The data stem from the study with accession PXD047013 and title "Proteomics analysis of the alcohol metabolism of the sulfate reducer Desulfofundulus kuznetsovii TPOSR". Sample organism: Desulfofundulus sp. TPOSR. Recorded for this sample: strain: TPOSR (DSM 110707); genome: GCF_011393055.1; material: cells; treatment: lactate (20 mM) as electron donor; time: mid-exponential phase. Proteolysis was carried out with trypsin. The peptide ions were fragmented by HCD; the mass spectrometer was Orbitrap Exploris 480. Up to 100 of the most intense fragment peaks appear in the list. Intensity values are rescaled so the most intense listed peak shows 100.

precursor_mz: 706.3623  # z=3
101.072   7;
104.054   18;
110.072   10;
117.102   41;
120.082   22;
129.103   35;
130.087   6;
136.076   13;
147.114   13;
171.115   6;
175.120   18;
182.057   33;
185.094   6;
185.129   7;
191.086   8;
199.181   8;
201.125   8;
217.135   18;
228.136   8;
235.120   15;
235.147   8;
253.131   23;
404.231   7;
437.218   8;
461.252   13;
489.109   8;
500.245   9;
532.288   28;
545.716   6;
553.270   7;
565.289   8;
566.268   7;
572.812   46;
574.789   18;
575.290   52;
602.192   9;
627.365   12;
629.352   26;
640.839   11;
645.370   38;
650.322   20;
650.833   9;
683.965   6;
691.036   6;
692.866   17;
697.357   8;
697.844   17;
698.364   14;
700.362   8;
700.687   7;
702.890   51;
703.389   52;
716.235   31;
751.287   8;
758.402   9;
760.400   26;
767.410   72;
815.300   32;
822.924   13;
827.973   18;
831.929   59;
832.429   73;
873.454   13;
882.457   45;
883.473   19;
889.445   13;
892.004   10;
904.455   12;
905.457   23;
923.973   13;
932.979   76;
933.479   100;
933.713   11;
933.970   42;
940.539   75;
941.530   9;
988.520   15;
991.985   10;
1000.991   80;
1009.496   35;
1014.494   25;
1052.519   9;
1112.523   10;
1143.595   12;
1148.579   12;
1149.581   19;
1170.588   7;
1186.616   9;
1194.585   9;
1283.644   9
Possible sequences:
#1 VH[Oxidation]TTEEFIRVEDLATNAR (0.75)
Measured neutral mass: 2116.065 Da
Assignments: 933.48: y_16²⁺ 13C, 1000.99: y_17-NH3²⁺, 932.98: y_16²⁺, 832.43: y_14²⁺ 13C, 767.41: y_13²⁺, 831.93: y_14²⁺, 703.39: y_12²⁺ 13C, 702.89: y_12²⁺, 572.81: y_10²⁺, 882.46: y_15²⁺, 645.37: y_6, 532.29: y_5, 760.40: y_7, 629.35: y_11²⁺, 253.13: b_2, 120.08: imm(F), 175.12: y_1, 235.12: b_2-H2O, 988.52: y_9, 889.45: y_8, 461.25: y_4, 873.45: y_15-H2O²⁺, 822.92: y_14-H2O²⁺, 923.97: y_16-H2O²⁺, 627.37: y_6-H2O, 110.07: imm(H), 758.40: y_13-H2O²⁺, 437.22: b_4-H2O, 565.29: b_9²⁺, 700.36: precursor-H2O³⁺, 185.13: internal LA, 700.69: precursor-NH3³⁺, 566.27: b_5-H2O